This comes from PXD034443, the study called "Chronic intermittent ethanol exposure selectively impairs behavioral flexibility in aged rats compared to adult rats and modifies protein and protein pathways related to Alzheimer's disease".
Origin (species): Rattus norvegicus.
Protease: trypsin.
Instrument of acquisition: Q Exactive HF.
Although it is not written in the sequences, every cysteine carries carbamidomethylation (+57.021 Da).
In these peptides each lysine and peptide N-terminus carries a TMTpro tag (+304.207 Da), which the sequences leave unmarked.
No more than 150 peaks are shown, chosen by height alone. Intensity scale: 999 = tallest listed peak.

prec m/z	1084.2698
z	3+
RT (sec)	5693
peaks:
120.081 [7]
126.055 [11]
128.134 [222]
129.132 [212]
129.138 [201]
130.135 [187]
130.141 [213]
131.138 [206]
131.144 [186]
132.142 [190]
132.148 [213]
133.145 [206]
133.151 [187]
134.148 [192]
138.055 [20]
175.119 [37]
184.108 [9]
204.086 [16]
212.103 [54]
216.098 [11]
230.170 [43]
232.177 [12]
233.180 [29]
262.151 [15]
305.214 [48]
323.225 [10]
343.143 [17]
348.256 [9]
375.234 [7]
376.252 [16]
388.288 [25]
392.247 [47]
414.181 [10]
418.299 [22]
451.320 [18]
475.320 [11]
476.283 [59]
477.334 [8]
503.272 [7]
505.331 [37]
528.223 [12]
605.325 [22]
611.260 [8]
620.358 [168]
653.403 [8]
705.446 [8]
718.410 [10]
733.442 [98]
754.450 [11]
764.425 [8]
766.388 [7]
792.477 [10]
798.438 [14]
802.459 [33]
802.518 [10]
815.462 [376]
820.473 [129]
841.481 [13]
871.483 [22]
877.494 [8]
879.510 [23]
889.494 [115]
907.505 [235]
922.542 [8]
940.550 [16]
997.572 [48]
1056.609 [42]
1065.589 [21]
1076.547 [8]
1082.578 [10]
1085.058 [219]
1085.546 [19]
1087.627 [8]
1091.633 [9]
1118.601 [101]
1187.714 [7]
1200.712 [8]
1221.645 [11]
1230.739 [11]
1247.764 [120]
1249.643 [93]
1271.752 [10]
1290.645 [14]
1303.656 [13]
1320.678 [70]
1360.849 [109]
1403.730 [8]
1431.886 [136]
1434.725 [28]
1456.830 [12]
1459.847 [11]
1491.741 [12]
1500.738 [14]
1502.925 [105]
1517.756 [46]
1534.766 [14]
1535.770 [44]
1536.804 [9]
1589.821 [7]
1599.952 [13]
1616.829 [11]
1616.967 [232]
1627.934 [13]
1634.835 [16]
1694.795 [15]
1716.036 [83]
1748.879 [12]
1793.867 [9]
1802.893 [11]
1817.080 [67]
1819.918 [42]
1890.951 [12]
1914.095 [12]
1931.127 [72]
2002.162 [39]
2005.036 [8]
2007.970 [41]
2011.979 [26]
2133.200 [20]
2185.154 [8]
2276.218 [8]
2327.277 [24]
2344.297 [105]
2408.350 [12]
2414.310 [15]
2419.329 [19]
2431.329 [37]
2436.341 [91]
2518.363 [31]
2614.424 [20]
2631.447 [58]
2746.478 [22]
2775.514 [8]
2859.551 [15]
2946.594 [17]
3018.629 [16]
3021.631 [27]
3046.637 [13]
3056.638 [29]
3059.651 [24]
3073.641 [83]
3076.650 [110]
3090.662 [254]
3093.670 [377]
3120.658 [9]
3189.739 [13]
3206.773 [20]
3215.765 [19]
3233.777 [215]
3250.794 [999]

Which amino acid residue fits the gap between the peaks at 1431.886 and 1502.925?
The spacing comes out at 71.039. That corresponds to alanine (A), residue mass 71.037.

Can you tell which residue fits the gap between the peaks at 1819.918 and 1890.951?
Here the gap is 71.033, a match for alanine (A) with its residue mass of 71.037.

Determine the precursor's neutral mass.
Multiplying (m/z − 1.00728) by 3 gives a neutral mass of 3249.788 Da.

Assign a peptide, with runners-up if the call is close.
SLDLSSPNMANTVNAALKPLETLSR 99%

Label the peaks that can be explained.
3250.794 precursor
815.462 y7
907.505 b6
1616.967 y12
128.134 reporter ion
130.141 reporter ion
132.148 reporter ion
129.132 reporter ion
131.138 reporter ion
133.145 reporter ion
129.138 reporter ion
134.148 reporter ion
132.142 reporter ion
130.135 reporter ion
133.151 reporter ion
131.144 reporter ion
620.358 b3
1431.886 y10
820.473 b5
1247.764 y8
889.494 b6-H2O
1360.849 y9
2344.297 y19
1502.925 y11
1118.601 b8
733.442 b4
1249.643 b9
2436.341 b18
1716.036 y13
1931.127 y15
1320.678 b10
1817.080 y14
476.283 y4
2631.447 y22
212.103 internal PN
305.214 tag ion
392.247 b1
1517.756 b12-H2O
1535.770 b12
1819.918 b15
2002.162 y16
175.119 y1
2431.329 y20
505.331 b2
802.459 b5-H2O
2518.363 y21
1434.725 b11
3059.651 b24-NH3
2327.277 y19-NH3
879.510 a6
2746.478 y23
605.325 y5
2133.200 y17
2614.424 y22-NH3
2419.329 b18-NH3
343.143 internal PNM
1634.835 b13
262.151 y2
2859.551 y24
2414.310 y20-NH3
798.438 y7-NH3
1303.656 b10-NH3
1599.952 y12-NH3
1748.879 b14
528.223 internal PNMAN
1914.095 y15-NH3
1890.951 b16
2408.350 a18
1230.739 y8-NH3
216.098 internal NT
1616.829 b13-H2O
1221.645 a9
1802.893 b15-NH3
414.181 internal PNMA
718.410 y6
792.477 a5
184.108 internal PN-CO
477.334 a2
2775.514 b21
705.446 a4
375.234 y3

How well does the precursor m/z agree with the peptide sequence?
-0.4 ppm, based on a calculated m/z of 1084.2702.